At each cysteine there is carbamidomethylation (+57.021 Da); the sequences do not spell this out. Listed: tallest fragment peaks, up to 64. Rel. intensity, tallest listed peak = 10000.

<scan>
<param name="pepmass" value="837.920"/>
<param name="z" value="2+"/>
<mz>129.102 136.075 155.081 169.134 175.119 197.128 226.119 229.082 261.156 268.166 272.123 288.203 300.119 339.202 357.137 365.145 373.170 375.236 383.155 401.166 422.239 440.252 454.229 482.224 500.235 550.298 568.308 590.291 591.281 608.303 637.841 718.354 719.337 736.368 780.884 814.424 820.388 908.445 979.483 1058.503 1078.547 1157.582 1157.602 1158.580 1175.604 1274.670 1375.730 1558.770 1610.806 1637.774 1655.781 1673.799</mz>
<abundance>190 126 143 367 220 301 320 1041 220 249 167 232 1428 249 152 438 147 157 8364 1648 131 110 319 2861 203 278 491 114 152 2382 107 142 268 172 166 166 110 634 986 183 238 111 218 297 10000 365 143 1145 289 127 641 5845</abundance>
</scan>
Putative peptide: [Formyl]-EAATVPVAATQPSYNK - 90%
Calculated monoisotopic mass: 1673.8261 Da
Share of listed intensity explained: 77%
Cleavages seen: 10 of 15
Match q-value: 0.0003
Measured neutral mass: 1673.825 Da
Stretches of unproven order: E1-A2, A9-T10, P12-Y14, N15-K16
Peaks accounted for: y2 261.156, y5 608.303, y6 736.368, y8 908.445, y9 979.483, y10 1078.547, y11 1175.604, y12 1274.670, y12^2 637.841, y13 1375.730, b2 229.082, b3 300.119, b4 401.166, b5 500.235, y1-H2O 129.102, y5-H2O 590.291, y5-NH3 591.281, y6-H2O 718.354, y6-NH3 719.337, y7-NH3 820.388, y11-H2O 1157.602, y11-NH3 1158.580, b4-H2O 383.155, b5-H2O 482.224, a3 272.123, a4 373.170, VP-CO internal 169.134, VP internal 197.128, QP internal 226.119, PVA internal 268.166, PVAA internal 339.202, SYN internal 365.145, PVAAT internal 440.252, PVAATQ internal 568.308, immonium Y 136.075

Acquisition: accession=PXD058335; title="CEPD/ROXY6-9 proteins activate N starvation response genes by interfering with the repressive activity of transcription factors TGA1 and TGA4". The sample was sourced from Arabidopsis thaliana. Sample details: strain: Col-0; material: root; treatment: biotin 150 µM, 1 h; extract: streptavidin pull-down of biotinylated proteins. The enzyme used for digestion was trypsin. Data were collected on Q Exactive HF. Peaks come from MaxQuant's processed lists, in which most multiply charged fragments are given as 1+.